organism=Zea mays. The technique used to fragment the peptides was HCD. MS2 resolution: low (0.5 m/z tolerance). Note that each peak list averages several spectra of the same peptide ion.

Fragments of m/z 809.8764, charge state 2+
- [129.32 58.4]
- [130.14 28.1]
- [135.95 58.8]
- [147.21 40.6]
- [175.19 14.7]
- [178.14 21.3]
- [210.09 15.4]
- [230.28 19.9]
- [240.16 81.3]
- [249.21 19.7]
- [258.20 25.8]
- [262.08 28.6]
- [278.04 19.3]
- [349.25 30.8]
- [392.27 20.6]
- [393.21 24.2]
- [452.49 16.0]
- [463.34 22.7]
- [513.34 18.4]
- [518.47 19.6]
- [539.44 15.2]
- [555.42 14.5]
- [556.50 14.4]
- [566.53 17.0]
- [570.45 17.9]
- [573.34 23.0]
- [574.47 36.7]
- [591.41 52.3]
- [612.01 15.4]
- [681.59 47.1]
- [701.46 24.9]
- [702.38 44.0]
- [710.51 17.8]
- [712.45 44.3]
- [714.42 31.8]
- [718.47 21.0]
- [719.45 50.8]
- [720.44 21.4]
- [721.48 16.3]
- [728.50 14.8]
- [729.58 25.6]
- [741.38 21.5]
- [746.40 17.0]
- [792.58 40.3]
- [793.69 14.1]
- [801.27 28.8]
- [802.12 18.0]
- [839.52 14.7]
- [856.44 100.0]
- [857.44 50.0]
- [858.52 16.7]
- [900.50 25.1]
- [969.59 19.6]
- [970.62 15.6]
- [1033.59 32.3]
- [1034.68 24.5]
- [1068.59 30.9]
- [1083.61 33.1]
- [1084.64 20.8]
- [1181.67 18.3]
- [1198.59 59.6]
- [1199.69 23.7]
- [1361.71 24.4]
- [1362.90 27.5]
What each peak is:
m/z 147.21: y1
m/z 262.08: y2
m/z 349.25: y3
m/z 463.34: y4
m/z 591.41: y5
m/z 719.45: y6
m/z 856.44: y7
m/z 969.59: y8
m/z 1083.61: y9
m/z 1198.59: y10
m/z 1361.71: y11
m/z 681.59: y11++
m/z 258.20: b3
m/z 900.50: b8
m/z 573.34: y5-H2O
m/z 701.46: y6-H2O
m/z 702.38: y6-NH3
m/z 240.16: b3-H2O
m/z 746.40: b7-NH3
m/z 230.28: a3
m/z 393.21: a4
m/z 801.27: p-H2O++
m/z 135.95: imm. Y
m/z 720.44: y6 13C
m/z 857.44: y7 13C
m/z 1084.64: y9 13C
m/z 1199.69: y10 13C
Best hit: GSLYDNLHQQNSDK, probability 0.99
Calculated mass: 1617.7383 Da